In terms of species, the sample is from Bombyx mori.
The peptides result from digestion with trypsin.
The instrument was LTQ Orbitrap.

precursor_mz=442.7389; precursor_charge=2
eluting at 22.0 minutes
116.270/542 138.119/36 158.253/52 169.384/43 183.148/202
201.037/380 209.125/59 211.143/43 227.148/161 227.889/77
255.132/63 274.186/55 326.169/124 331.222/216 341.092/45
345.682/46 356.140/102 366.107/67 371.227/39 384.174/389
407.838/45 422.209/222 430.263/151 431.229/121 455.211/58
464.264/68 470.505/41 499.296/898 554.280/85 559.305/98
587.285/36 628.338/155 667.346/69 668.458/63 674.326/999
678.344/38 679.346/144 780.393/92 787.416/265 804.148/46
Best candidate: PLDEVPSK [98%]
Mods: none
Molecular formula: C39H65N9O14
Calculated mass: 883.4651 Da
Precursor mass error: -2.1 ppm
Explained intensity: 31%
Bonds covered: 5 of 7
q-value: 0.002
Measured neutral mass: 883.463 Da
Cleavage: one end was not made by the enzyme
Order not shown by the fragments: P6-K8
Explained peaks: 430.263 = y(4) | 559.305 = y(5) | 674.326 = y(6) | 787.416 = y(7) | 211.143 = b(2) | 326.169 = b(3) | 455.211 = b(4) | 554.280 = b(5) | 183.148 = a(2)